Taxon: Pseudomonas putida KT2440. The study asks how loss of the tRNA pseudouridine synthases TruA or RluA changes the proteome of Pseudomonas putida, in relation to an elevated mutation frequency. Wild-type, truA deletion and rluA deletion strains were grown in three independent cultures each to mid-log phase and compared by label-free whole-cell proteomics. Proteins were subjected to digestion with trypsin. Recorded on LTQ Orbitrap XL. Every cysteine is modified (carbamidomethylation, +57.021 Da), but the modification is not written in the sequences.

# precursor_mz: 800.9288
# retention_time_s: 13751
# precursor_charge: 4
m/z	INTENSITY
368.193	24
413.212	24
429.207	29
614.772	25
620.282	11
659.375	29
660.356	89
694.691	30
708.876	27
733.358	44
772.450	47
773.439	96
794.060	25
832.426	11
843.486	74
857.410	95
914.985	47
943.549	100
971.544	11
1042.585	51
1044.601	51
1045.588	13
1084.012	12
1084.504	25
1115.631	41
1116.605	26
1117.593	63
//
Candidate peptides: {"AVAGNPPGVAQIKGPDIQDWAATGLLDADVLK": 0.60, "anything else": 0.40}
Ion assignments: y6 (660.356), y7 (773.439), y9 (943.549), y10 (1044.601), y11 (1115.631), b5 (413.212), b19^2+ (914.985)